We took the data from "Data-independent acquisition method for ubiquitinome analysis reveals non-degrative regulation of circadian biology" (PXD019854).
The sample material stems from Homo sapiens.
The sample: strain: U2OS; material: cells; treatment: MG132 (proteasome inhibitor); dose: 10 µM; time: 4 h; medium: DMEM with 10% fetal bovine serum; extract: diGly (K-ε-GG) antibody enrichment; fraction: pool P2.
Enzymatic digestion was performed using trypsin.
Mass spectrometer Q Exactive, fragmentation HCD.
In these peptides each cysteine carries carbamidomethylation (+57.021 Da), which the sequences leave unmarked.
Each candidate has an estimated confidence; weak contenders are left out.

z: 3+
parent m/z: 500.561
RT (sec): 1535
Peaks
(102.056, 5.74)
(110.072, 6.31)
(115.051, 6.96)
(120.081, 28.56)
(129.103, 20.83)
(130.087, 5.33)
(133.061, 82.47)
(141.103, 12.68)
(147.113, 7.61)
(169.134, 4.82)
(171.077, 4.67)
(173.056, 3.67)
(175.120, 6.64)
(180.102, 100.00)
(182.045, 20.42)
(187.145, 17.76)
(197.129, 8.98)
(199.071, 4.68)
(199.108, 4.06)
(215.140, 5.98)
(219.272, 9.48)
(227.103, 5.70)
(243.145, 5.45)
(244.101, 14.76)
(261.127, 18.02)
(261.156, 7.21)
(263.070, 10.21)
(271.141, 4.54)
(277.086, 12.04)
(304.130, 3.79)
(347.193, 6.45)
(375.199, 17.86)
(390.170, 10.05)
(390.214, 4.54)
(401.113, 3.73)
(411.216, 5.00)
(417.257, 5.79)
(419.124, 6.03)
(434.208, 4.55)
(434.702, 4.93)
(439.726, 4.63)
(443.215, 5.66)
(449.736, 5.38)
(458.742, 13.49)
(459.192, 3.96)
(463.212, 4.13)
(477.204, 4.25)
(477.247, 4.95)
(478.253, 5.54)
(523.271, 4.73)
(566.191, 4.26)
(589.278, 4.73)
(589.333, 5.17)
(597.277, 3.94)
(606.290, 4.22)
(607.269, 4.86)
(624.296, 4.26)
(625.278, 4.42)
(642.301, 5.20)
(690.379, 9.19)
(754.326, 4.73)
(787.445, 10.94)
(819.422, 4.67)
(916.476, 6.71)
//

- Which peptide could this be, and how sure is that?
  - DM[Oxidation]SSFPETK[GG]AEK [near certain]

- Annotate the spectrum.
  147.113 = y1, 347.193 = y3, 589.333 = y4, 690.379 = y5, 819.422 = y6, 916.476 = y7, 458.742 = y7++, 263.070 = b2, 129.103 = y1-H2O, 130.087 = y1-NH3, 449.736 = y7-H2O++, 523.271 = y8-H2O++, 199.071 = b2-CH4SO, 419.124 = b4-H2O, 566.191 = b5-H2O, 102.056 = imm E, 120.081 = imm F

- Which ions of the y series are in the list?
  y1, y3, y4, y5, y6 and y7.

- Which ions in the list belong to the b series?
  b2.

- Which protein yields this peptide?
  1-phosphatidylinositol 4,5-bisphosphate phosphodiesterase gamma-1 (PLCG1, P19174), residues 979 to 990.